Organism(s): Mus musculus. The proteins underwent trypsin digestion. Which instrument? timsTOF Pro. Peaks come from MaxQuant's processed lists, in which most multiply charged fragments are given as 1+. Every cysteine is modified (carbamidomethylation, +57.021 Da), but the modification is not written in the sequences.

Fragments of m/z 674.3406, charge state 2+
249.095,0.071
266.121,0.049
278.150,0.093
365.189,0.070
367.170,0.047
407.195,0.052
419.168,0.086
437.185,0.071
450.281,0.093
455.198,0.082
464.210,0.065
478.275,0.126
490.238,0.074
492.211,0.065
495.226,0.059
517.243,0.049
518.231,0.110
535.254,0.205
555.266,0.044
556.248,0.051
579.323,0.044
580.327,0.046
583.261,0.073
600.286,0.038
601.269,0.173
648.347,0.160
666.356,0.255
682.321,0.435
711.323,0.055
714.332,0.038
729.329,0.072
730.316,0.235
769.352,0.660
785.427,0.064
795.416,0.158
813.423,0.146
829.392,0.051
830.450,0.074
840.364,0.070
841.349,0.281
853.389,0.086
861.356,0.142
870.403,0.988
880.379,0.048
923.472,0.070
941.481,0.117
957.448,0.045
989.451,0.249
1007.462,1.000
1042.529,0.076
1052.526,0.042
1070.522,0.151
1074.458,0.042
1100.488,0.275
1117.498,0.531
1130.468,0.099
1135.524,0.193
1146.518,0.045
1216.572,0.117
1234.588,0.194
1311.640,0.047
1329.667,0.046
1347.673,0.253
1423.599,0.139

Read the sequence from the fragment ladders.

Precursor at m/z 674.3406 and 2+, hence neutral mass 1346.667 Da.

Reading from the C-terminal end, the y series starts at water plus a proton (19.018):
y2 278.150: +259.132 = possibly K + M
y3 407.195: +129.045 = E
y4 535.254: +128.059 = Q
y5 682.321: +147.067 = F
y6 769.352: +87.031 = S
y7 870.403: +101.051 = T
y8 1007.462: +137.059 = H
y9 1135.524: +128.062 = Q
y10 1234.588: +99.064 = V
From the last y ion to the whole peptide (MH+): 113.09 = L/I

b-ion series, N-terminus onward, starting at 1.007 (a proton):
b? 478.275: +477.268 = an unread stretch
b? 579.323: +101.048 = T
b? 666.356: +87.033 = S
b? 813.423: +147.067 = F
b? 941.481: +128.058 = Q
b? 1070.522: +129.041 = E
MH+ - H2O - last b ion: 259.14 = possibly K + M

These singly charged ions give only part of the sequence: LVQHTSFQE(259.132 Da). L is written for L/I.

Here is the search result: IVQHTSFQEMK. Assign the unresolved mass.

MK weighs 259.135, for the gap of 259.132.
The peptide's calculated mass is 1346.665 Da.

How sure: 99%
Peak identities:
278.150,y2 +MK
407.195,y3 +E
535.254,y4 +Q
682.321,y5 +F
769.352,y6 +S
870.403,y7 +T
1007.462,y8 +H
1135.524,y9 +Q
1234.588,y10 +V
478.275,b4
579.323,b5 +T
666.356,b6 +S
813.423,b7 +F
941.481,b8 +Q
1070.522,b9 +E
517.243,y4-H2O
518.231,y4-NH3
989.451,y8-H2O
495.226,y8-H2O++
1117.498,y9-H2O
1216.572,y10-H2O
648.347,b6-H2O
795.416,b7-H2O
923.472,b8-H2O
450.281,a4
785.427,a7
1042.529,a9
1347.673,precursor
367.170,int. QHT
464.210,int. TSFQ
492.211,int. SFQE